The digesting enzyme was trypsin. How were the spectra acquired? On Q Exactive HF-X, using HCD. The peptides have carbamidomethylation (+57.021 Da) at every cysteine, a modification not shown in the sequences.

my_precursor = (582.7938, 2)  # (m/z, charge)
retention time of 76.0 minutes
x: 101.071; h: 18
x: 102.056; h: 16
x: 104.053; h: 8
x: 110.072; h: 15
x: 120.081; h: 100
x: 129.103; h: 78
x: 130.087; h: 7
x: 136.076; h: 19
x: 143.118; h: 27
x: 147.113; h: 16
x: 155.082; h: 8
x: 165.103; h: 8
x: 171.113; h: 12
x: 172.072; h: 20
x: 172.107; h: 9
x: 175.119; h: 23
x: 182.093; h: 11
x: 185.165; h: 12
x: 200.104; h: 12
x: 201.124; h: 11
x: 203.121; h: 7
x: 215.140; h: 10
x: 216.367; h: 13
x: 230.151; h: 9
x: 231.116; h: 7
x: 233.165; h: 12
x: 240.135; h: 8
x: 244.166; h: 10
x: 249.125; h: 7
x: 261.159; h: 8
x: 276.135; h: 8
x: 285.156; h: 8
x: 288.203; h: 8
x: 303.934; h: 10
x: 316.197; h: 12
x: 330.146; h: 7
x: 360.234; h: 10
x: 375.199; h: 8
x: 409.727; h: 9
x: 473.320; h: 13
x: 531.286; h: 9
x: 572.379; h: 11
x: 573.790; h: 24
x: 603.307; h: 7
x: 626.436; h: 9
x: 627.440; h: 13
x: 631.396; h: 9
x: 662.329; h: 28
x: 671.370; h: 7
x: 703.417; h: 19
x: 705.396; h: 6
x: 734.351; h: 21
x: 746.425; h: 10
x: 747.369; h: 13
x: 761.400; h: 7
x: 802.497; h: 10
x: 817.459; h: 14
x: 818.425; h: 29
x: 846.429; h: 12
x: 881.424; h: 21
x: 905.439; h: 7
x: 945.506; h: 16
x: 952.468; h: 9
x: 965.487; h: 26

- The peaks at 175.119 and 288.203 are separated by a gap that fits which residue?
  The residue matching the gap of 113.084 is leucine or isoleucine (L/I), residue mass 113.084.

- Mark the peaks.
  101.071 [a1]; 102.056 [E immonium]; 104.053 [M immonium]; 120.081 [F immonium]; 172.107 [a2]; 175.119 [y1]; 182.093 [b2-18]; 200.104 [b2]; 276.135 [AFG internal]; 288.203 [y2]; 330.146 [b3-17]; 531.286 [y4]; 573.790 [prec-18(2+)]; 662.329 [y5]; 761.400 [y6]; 818.425 [y7]; 965.487 [y8]

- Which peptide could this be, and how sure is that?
  - QAFGVMNELR	secure
Likely interfering peptide: IDEKNFVVVMVTKPK (3+, m/z 583.00): 147.113 [y1]; 244.166 [y2]; 572.379 [y5]; 703.417 [y6]; 747.369 [b6]; 945.506 [b8]